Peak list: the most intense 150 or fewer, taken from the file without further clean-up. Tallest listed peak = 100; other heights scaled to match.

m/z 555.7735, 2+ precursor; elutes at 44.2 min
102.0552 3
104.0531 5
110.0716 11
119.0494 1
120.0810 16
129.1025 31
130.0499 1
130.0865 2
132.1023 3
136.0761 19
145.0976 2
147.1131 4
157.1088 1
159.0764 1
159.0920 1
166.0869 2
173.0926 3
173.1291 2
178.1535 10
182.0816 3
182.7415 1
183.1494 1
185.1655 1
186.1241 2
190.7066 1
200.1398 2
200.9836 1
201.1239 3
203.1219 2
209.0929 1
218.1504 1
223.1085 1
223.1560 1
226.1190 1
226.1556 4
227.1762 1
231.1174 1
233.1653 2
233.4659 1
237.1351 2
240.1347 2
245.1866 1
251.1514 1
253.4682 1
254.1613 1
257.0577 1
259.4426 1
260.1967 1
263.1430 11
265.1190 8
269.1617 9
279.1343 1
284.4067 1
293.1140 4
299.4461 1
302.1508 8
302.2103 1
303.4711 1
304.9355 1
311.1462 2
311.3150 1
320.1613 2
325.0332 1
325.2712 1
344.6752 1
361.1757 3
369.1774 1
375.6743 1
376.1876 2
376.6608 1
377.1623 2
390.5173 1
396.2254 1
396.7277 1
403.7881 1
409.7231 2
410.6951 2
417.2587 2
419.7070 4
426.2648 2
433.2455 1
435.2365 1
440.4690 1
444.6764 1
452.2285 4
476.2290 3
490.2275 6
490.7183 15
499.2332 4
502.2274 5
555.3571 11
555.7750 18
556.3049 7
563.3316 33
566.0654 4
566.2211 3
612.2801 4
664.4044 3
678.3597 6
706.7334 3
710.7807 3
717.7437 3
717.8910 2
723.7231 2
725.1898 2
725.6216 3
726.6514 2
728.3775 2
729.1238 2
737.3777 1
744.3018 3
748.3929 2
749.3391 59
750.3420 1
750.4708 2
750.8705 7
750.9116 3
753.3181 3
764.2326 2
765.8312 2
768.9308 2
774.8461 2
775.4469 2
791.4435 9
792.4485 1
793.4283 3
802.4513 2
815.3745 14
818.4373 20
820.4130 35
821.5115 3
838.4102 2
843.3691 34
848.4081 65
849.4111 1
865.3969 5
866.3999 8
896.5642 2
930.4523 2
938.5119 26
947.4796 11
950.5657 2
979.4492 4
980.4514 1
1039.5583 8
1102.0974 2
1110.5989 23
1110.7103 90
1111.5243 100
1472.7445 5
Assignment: YEYRHVML
Match confidence: very strong
Molecular formula: C51H75N13O13S
Protein: Cyclin-dependent kinases regulatory subunit 2 (CKS2, P33552)
Residues: 17-24
Organism: Homo sapiens
Precursor neutral mass: 1109.532 Da
Fragment ions: 102.0552 (E immonium), 104.0531 (M immonium), 110.0716 (H immonium), 132.1023 (y1), 136.0761 (Y immonium), 263.1430 (y2), 265.1190 (a2), 293.1140 (b2), 409.7231 (y6^2), 490.2275 (b7^2), 555.7750 (prec^2), 556.3049 (int(YRHV)), 612.2801 (b4), 749.3391 (b5), 750.3420 (b5 iso1), 818.4373 (y6), 820.4130 (a6), 848.4081 (b6), 849.4111 (b6 iso1), 930.4523 (y7-NH3), 947.4796 (y7), 979.4492 (b7), 980.4514 (b7 iso1)

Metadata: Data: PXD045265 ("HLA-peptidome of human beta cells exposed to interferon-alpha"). This sample is of Homo sapiens origin. The peptides were not produced by a protease digestion step. The instrument was Q Exactive HF.